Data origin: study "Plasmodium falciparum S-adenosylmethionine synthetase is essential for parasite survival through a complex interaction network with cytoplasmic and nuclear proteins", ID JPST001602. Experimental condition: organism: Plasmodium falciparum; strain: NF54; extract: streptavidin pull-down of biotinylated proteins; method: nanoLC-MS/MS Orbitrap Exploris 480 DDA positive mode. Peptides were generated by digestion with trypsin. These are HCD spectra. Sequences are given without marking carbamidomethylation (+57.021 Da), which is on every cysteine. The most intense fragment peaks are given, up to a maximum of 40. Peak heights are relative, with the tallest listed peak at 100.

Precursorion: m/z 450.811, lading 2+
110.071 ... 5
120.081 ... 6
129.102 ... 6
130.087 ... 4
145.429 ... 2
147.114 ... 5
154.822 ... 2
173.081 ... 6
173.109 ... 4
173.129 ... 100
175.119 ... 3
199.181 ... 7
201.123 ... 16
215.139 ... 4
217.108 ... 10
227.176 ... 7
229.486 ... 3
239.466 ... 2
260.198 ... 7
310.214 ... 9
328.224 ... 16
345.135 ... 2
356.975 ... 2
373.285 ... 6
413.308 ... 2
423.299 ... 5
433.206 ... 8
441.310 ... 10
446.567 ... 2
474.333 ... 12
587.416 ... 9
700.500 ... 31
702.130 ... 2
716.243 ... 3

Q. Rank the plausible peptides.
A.
1) SILITLLK | 99%

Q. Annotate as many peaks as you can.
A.
mz,ion
129.10,y1-H2O
130.09,y1-NH3
147.11,y1
173.13,a2
199.18,IL-CO internal
201.12,b2
215.14,IT internal
227.18,IL internal
260.20,y2
310.21,LIT-H2O internal
328.22,LIT internal
373.29,y3
441.31,ILIT internal
474.33,y4
587.42,y5
700.50,y6

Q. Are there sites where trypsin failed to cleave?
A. No missed sites.

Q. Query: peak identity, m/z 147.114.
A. m/z 147.114 is labelled y1, which refers to the last residue (K), charge 1+.

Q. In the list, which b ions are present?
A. b2.

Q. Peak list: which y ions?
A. y1, y2, y3, y4, y5 and y6.